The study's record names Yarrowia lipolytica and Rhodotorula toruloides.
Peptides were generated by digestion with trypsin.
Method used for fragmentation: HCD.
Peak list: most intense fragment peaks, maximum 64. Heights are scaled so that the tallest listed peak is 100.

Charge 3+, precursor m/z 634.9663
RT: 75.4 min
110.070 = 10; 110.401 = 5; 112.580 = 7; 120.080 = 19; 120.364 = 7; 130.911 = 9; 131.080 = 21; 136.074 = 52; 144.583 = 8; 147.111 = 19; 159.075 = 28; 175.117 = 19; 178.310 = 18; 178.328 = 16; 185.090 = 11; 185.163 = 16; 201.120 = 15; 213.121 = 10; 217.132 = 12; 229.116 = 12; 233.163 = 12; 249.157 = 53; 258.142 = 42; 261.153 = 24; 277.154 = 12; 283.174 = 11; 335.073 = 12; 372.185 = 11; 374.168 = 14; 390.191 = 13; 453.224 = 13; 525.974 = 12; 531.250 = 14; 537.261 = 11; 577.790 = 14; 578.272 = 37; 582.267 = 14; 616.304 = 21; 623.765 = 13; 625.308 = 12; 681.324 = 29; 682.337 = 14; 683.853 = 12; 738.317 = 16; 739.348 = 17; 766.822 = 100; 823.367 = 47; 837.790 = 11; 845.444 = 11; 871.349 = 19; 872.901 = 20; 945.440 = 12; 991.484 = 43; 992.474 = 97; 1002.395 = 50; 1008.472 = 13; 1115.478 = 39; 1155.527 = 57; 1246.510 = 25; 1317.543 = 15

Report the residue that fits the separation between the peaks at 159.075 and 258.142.
A gap of 99.067 fits valine (V), residue mass 99.068.

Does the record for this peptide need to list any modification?
No, nothing to report.

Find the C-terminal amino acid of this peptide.
Arginine, i.e. R.

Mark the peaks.
175.117: y1 +R
871.349: y6
1002.395: y7 +M
1115.478: y8 +L
1246.510: y9 +M
623.765: y9^2+
1317.543: y10 +A
738.317: y12^2+ +SA
766.822: y13^2+ +G
823.367: y14^2+ +I
872.901: y15^2+ +V
582.267: y15^3+
159.075: b2 +SA
258.142: b3 +V
131.080: a2
110.070: H immonium

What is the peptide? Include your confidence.
SAVIGSAAMLMDWEHER
Probability correct: 0.99
Other contenders: none